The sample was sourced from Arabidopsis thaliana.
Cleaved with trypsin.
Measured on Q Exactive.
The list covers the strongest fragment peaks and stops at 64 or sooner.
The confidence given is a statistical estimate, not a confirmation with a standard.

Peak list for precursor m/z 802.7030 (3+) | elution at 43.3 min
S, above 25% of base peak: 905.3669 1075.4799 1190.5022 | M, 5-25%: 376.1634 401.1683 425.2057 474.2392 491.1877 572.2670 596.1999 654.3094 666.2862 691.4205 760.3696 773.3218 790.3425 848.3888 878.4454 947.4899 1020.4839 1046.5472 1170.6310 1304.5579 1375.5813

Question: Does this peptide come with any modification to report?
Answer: Yes, report oxidation on M6 and dioxidation on W17.

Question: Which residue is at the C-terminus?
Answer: Lysine, i.e. K.

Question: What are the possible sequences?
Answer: GIDDIM(+15.99)VSLAANDGIDW(+31.99)FDYK (90%)

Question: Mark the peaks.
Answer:
425.2057  y3
572.2670  y4
790.3425  y5
905.3669  y6
1075.4799  y8
1190.5022  y9
1304.5579  y10
1375.5813  y11
401.1683  b4
760.3696  b7
773.3218  y5-NH3
596.1999  internal-DW(+31.99)FD

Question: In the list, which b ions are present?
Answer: b4 and b7.

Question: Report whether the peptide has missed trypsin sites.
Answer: Zero missed sites.

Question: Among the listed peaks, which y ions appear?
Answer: y3, y4, y5, y6, y8, y9, y10 and y11.